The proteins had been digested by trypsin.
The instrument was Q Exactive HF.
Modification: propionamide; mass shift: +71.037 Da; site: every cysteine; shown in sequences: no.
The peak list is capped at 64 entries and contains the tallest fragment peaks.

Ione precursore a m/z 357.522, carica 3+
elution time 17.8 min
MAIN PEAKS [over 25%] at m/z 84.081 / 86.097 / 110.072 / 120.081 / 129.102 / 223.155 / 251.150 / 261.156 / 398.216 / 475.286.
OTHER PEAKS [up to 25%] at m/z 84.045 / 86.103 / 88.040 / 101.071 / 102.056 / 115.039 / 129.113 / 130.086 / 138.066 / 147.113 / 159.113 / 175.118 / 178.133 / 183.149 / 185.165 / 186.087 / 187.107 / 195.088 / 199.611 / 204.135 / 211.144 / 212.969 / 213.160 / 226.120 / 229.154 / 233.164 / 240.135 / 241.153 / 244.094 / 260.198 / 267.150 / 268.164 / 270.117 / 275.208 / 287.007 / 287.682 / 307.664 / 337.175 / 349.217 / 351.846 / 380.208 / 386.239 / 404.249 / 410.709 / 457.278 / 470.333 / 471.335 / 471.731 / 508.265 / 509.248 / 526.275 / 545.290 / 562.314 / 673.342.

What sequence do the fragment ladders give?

The precursor is at m/z 357.522, its charge is 3+, and its neutral mass is 1069.544 Da.

y ions: C-terminus first, starting mass water plus a proton (19.018):
y1 147.113: +128.095 = K
y2 204.135: +57.022 = G
y3 261.156: +57.021 = G
y5 526.275: +265.119 = possibly H + Q
Delta (MH+ - last y): 544.28 = a stretch of undetermined residues

b ions, from the N-terminus, starting at a proton (1.007):
b2 251.150: +250.143 = possibly H + L/I
b3 398.216: +147.066 = F
b4 545.290: +147.074 = F
b5 673.342: +128.052 = Q

b 673.342 plus y 261.156 differs from the neutral mass plus two protons by 137.06 = H

The steps fix [250.143]FFQHGGK, where a mass stands for residues that they leave open.

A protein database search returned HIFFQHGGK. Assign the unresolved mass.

The gap of 250.143 is HI, calculated 250.143.
Its calculated mass is 1069.546 Da, and the precursor gives 1069.544.

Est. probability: 99%
Fragment ions: Imm-Q-NH3 84.045 | Imm-K-NH3 84.081 | Imm-L/I 86.097 | Imm-Q 101.071 | Imm-H 110.072 | Imm-F 120.081 | y1-H2O 129.102 | y1-NH3 130.086 | y1 147.113 | y2-NH3 187.107 | HG internal 195.088 | b3^2 199.611 | y2 204.135 | a2 223.155 | b2 251.150 | y3 261.156 | b5^2 337.175 | parent-NH3^3 351.846 | b3-H2O 380.208 | b3 398.216 | y7^2 410.709 | y5-NH3 509.248 | y5 526.275 | b4 545.290 | b5 673.342